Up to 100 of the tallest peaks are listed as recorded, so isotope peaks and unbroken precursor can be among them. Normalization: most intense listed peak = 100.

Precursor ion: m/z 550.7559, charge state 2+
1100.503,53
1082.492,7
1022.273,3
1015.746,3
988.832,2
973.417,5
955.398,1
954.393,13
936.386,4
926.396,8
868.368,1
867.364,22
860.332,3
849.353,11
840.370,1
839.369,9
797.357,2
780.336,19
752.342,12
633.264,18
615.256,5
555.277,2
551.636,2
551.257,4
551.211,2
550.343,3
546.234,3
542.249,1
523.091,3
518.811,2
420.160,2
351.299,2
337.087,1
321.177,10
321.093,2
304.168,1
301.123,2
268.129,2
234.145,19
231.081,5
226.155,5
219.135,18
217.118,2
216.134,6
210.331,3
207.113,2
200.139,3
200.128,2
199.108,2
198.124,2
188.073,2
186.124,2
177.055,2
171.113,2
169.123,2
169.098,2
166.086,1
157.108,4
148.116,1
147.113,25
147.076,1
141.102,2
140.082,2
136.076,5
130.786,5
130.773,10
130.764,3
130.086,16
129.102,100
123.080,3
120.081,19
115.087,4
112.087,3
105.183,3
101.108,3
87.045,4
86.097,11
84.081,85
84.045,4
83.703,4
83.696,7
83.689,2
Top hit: RMEESFSSK (confident)
Modifications: none
Error: +0.4 ppm
Intensity explained: 72%
Cleavages seen: 5 of 8
Protein match: Lamina-associated polypeptide 2, isoforms beta/gamma (TMPO, P42167)
Measured neutral mass: 1099.497 Da
Residues the ladder does not order: R1-E4
Assignments: y1+ +K (147.113); y2+ +S (234.145); y3+ +S (321.177); y5+ +SF (555.277); b4+ (546.234); b5+ +S (633.264); b6+ +F (780.336); b7+ +S (867.364); b8+ +S (954.393); y1-H2O+ (129.102); y1-NH3+ (130.086); y2-H2O+ (216.134); y2-NH3+ (217.118); y8-H2O+ (926.396); b5-H2O+ (615.256); b7-H2O+ (849.353); b8-H2O+ (936.386); a6+ (752.342); a7+ (839.369); p-NH3++ (542.249); p+ (1100.503); immonium E-H2O (84.045); immonium K-NH3 (84.081); immonium K (101.108); immonium R-NH3 (112.087); immonium F (120.081); y1+ isotope (148.116); a7+ isotope (840.370); b7+ isotope (868.368); b8+ isotope (955.398)

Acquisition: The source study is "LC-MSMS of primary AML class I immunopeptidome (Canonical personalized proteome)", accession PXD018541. Material from Homo sapiens was analysed. Sample details: material: leukemic blasts; clinical group: acute myeloid leukemia; extract: MHC class I peptides. No enzymatic digestion preceded the measurement of these peptides. The instrument in this experiment was Q Exactive HF.